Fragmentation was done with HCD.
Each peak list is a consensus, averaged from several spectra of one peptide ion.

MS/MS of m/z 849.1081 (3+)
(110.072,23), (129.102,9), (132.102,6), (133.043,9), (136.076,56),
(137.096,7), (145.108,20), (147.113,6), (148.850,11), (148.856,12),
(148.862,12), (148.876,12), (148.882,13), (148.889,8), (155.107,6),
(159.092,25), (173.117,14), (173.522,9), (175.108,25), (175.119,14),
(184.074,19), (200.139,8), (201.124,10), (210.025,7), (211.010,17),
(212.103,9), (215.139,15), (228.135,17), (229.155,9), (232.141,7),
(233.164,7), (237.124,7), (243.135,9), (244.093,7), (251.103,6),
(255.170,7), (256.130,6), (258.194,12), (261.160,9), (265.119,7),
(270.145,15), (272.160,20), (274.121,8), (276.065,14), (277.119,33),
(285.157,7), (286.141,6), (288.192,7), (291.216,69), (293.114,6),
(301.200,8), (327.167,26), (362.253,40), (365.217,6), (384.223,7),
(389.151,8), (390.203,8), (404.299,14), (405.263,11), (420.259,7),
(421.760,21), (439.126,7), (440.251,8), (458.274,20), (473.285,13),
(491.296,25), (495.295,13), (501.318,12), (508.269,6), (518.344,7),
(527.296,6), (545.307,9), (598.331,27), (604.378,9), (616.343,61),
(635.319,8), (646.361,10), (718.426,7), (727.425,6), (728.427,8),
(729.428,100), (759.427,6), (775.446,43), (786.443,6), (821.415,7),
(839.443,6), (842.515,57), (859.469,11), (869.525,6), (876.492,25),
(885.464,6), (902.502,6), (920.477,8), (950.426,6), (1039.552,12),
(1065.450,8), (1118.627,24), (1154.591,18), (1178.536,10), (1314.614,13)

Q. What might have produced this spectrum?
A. (+144.10)-ELASAIIFEIC(+57.02)DYTGNIEAK(+144.10) (confidence 99%)

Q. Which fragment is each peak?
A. 729.428 (b6); 291.216 (y1); 616.343 (b5); 842.515 (b7); 136.076 (immonium Y); 775.446 (y6); 362.253 (y2); 277.119 (int(FE)); 598.331 (b5-H2O); 491.296 (y3); 876.492 (y7); 1118.627 (b9); 145.108 (cleaved tag); 458.274 (b3); 272.160 (int(LAS)); 1154.591 (y9); 228.135 (int(NI)); 215.139 (int(EI-CO)); 173.117 (y2-NH3²⁺); 276.065 (int(C(+57.02)D)); 473.285 (y3-H2O); 1314.614 (y10); 1039.552 (y8); 859.469 (y7-NH3); 261.160 (int(IF)); 133.043 (immonium C(cam)); 604.378 (y4); 545.307 (b4); 243.135 (int(EI)); 390.203 (int(IFE)); 200.139 (int(NI-CO)); 274.121 (int(IC(+57.02))); 389.151 (int(IC(+57.02)D)); 718.426 (y5); 233.164 (int(IF-CO)); 439.126 (int(C(+57.02)DY)); 265.119 (int(YT)); 285.157 (int(GNI)); 237.124 (int(YT-CO)); 527.296 (b4-H2O)